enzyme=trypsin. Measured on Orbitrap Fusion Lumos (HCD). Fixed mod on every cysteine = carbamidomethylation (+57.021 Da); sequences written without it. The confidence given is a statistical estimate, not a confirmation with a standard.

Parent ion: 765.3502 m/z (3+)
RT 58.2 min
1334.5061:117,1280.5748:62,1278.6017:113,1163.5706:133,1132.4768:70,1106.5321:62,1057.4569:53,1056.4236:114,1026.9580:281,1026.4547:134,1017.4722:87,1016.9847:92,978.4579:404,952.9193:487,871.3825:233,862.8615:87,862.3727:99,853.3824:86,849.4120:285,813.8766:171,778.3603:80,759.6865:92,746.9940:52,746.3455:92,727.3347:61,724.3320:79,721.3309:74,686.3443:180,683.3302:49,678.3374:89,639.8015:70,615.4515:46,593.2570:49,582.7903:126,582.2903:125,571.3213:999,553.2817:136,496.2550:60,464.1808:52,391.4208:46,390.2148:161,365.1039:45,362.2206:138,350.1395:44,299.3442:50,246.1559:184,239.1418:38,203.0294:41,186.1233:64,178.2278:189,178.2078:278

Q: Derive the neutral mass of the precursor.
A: (m/z − 1.00728) × 3 = 2293.029 Da.

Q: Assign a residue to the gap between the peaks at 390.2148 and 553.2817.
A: Here the gap is 163.0669, a match for tyrosine (Y) with its residue mass of 163.0633.

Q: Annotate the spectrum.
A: 246.1559 [y2]; 571.3213 [y5]; 686.3443 [y6]; 849.4120 [y7]; 978.4579 [y8]; 1106.5321 [y9]; 1163.5706 [y10]; 582.2903 [y10^2]; 1278.6017 [y11]; 639.8015 [y11^2]; 721.3309 [y12^2]; 778.3603 [y13^2]; 813.8766 [y14^2]; 871.3825 [y15^2]; 952.9193 [y16^2]; 1026.4547 [y17^2]; 390.2148 [b2]; 553.2817 [b3]; 853.3824 [b6]; 862.3727 [b13^2]; 862.8615 [y15-17^2]; 362.2206 [a2]; 759.6865 [p-17^3]; 186.1233 [int(GK)]; 464.1808 [int(YDAN)]; 582.7903 [y10^2 isotope]; 1026.9580 [y17^2 isotope]

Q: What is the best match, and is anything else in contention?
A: K[GG]FYDANYDGKEYDPVEAR
ID confidence: 0.99
Competing matches: -